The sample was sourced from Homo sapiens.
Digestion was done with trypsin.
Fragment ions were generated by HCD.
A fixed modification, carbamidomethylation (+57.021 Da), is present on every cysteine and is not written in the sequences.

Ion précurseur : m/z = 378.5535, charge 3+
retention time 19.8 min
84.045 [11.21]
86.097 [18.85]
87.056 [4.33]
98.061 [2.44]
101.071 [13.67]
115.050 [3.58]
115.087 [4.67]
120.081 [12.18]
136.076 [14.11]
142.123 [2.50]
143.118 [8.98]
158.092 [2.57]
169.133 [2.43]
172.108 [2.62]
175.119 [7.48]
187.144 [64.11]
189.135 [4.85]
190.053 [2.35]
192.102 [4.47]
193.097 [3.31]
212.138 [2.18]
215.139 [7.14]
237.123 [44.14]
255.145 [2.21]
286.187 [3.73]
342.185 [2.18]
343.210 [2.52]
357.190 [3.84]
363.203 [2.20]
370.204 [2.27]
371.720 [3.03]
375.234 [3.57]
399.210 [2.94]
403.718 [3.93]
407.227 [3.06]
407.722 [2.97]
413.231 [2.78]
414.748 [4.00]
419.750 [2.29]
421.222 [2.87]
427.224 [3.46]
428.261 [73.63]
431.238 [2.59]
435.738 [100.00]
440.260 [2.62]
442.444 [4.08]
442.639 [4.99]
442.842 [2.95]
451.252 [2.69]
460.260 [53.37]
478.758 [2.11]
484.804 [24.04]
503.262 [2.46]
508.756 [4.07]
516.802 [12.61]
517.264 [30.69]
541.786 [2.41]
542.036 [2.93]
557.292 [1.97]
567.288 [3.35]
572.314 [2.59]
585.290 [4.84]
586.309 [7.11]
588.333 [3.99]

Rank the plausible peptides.
TLLR[+14.0157]GGM[+15.9949]SLR (probable, 95%)

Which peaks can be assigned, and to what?
86.097	L/I immonium
158.092	y1-NH3
175.119	y1
187.144	a2
215.139	b2
371.720	y7-CH4SO++
375.234	y3
403.718	y7++
428.261	y8-CH4SO++
451.252	y8-H2O++
460.260	y8++
484.804	y9-CH4SO++
516.802	y9++
572.314	y6-CH4SO

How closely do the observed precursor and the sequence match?
The mass error is 0.0 ppm, as the calculated m/z is 378.5535.

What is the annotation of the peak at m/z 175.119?
You are looking at y1 at m/z 175.119, which corresponds to the last residue (R), charge 1+.

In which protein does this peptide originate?
Chromatin target of PRMT1 protein (CHTOP, Q9Y3Y2), residues 125 to 134.

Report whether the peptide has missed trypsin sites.
None present.